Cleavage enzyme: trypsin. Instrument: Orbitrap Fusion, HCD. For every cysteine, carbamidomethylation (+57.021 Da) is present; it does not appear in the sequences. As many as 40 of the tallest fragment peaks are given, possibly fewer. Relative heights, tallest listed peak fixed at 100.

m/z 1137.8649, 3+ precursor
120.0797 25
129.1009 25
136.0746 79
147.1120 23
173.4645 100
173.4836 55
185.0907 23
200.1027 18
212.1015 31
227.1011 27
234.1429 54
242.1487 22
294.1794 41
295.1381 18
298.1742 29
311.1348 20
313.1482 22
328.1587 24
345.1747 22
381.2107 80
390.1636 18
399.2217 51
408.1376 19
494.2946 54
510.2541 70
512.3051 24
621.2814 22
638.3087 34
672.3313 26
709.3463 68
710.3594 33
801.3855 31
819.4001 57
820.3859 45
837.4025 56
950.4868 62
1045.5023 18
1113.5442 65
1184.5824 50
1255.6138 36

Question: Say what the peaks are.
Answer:
120.0797 imm(F)
129.1009 y1-H2O
136.0746 imm(Y)
147.1120 y1
185.0907 b2
200.1027 int. QA
212.1015 int. PN
227.1011 int. PE
234.1429 y2
242.1487 int. IQ
295.1381 int. PNT-H2O
298.1742 b3
313.1482 int. PNT
328.1587 int. QAQ
345.1747 y3-H2O
381.2107 b4-H2O
390.1636 int. PEY
399.2217 b4
408.1376 int. YED
494.2946 b5-H2O
510.2541 y4
512.3051 b5
621.2814 y5-NH3
638.3087 y5
672.3313 b6
709.3463 y6
801.3855 b7-H2O
819.4001 b7
820.3859 y7-NH3
837.4025 y7
950.4868 y8
1045.5023 b9
1113.5442 y9
1184.5824 y10
1255.6138 y11

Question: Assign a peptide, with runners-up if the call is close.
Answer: SPLTICFPEYTGPNTYEDAAAYIQAQFESK, probability 99%

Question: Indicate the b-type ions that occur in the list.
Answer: b2, b3, b4, b5, b6, b7 and b9.

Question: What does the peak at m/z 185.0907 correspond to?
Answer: m/z 185.0907 is due to b2, that is, the first 2 residues (SP), charge 1+.

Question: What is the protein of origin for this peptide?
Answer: Guanine nucleotide-binding protein G(o) subunit alpha (GNAO1, P09471), residues 282 to 311.

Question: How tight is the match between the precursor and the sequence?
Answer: Theoretical m/z 1137.8624; mass error +2.2 ppm.